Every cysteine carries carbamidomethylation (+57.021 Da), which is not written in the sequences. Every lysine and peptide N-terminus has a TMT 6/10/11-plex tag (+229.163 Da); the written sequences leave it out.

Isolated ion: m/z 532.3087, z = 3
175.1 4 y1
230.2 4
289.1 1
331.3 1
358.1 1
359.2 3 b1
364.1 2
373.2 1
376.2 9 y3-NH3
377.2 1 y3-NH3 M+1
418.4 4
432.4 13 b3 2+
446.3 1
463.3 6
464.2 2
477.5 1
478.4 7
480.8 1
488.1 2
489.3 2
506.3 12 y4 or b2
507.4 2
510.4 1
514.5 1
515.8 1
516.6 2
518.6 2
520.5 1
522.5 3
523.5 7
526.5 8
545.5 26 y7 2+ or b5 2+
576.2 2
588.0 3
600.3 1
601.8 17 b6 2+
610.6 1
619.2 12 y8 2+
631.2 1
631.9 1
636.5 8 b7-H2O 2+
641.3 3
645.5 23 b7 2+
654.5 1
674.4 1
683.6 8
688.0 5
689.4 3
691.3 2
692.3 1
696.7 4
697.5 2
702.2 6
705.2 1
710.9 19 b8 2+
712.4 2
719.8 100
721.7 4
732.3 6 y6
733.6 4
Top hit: EFKPEISMR, 90%
Precursor error: +5.5 ppm; Bonds covered: 5 of 8; Species: Homo sapiens; Stretches of unproven order: F2-K3, P4-I6

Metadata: The sample under study is from Homo sapiens. Recorded for this sample: material: cells (streptavidin-enriched proximity-labeled proteins); genotype: doxycycline-inducible AT1R-APEX overexpression; extract: biotin-streptavidin enrichment; method: TMT multiplexed labeling, Orbitrap. Digest: trypsin. The technique used to fragment the peptides was CID. Fragment tolerance: 0.5 m/z.